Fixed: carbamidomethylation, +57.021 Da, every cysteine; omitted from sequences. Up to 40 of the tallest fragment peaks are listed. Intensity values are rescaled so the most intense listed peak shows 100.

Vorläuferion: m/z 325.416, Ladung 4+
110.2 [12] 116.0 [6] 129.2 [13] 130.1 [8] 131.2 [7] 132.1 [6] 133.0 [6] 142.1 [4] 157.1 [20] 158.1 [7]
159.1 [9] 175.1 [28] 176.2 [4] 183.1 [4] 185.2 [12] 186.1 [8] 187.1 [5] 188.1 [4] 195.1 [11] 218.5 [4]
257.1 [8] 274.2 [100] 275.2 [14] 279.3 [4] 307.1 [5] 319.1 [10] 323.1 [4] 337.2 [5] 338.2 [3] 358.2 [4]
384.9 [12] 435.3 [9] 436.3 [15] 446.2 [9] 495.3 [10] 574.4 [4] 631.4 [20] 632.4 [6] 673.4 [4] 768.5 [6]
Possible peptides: {"ALCWHGKGDVR": "near certain"}
Mods: only the fixed ones; Monoisotopic mass: 1297.6350 Da; Backbone bonds with an ion: 9 of 10; Source protein: Glutathione-dependent formaldehyde dehydrogenase (HKX05_19815, A0A7Y7QYK4); Location: 3-13; Observed mass: 1297.635 Da; Order not shown by the fragments: A1-L2
Fragment matches:
110.2 [12] [Imm-H] 116.0 [6] [?] 129.2 [13] [?] 130.1 [8] [?] 131.2 [7] [?] 132.1 [6] [?] 133.0 [6] [?] 142.1 [4] [?] 157.1 [20] [a2 or y1-H2O] 158.1 [7] [?]
159.1 [9] [Imm-W] 175.1 [28] [y1] 176.2 [4] [?] 183.1 [4] [?] 185.2 [12] [b2] 186.1 [8] [?] 187.1 [5] [?] 188.1 [4] [?] 195.1 [11] [y3^2] 218.5 [4] [?]
257.1 [8] [y7^3 or y2-NH3] 274.2 [100] [y2] 275.2 [14] [?] 279.3 [4] [?] 307.1 [5] [?] 319.1 [10] [y8^3] 323.1 [4] [?] 337.2 [5] [?] 338.2 [3] [?] 358.2 [4] [?]
384.9 [12] [y7^2] 435.3 [9] [?] 436.3 [15] [?] 446.2 [9] [y4] 495.3 [10] [?] 574.4 [4] [y5] 631.4 [20] [y6] 632.4 [6] [y6 13C] 673.4 [4] [?] 768.5 [6] [y7]

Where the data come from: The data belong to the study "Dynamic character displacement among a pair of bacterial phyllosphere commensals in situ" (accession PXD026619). Organisms in this study: Rhizobium sp. Leaf68 and Sphingomonas sp. Leaf257. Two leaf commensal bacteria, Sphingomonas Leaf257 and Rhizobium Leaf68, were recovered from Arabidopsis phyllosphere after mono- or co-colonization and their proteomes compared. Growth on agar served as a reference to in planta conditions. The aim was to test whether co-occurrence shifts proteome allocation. Protein cleavage by trypsin. MS instrument: Orbitrap Fusion | fragmentation: HCD. Fragments were measured at unit resolution, so match them within 0.5 m/z.